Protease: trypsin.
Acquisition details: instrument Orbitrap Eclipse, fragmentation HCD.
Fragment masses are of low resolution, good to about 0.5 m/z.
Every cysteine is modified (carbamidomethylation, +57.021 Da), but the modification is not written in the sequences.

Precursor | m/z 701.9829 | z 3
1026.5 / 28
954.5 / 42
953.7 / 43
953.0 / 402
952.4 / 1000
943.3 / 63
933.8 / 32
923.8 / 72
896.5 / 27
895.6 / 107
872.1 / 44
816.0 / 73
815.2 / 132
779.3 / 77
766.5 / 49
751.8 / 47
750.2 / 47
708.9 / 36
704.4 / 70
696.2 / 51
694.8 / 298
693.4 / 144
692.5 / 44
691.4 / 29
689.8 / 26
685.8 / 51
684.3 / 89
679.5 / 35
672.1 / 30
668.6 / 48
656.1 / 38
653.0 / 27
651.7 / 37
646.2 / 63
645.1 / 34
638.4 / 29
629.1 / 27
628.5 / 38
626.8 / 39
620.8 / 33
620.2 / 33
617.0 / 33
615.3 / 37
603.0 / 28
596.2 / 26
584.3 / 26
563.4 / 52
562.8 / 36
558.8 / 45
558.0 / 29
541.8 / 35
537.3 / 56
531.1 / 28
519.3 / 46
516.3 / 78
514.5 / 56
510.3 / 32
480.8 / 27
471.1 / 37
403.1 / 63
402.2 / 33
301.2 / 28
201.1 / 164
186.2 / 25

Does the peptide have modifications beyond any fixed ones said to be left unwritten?
No.

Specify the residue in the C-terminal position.
Arginine, i.e. R.

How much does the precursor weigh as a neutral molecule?
Computed: 2102.927 Da. Method: (m/z − 1.00728) × 3.

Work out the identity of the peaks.
519.3	y4
779.3	y6 +PY
1026.5	y8 +SC
646.2	y11++ +HGA
694.8	y12++ +P
815.2	y15++ +GAL
895.6	y16++ +C
952.4	y18++ +GG
201.1	b2 +TV

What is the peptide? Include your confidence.
TVGGCGALPHGASCPYSQER
Estimated confidence: 0.99

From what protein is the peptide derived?
Serine/threonine-protein phosphatase 6 regulatory ankyrin repeat subunit C (Ankrd52, Q8BTI7), residues 1045 to 1064.

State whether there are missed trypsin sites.
It has none.

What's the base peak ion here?
The ion at m/z 952.4 is y18++, corresponding to the last 18 residues (GGCGALPHGASCPYSQER), charge 2+.

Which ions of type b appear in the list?
b2.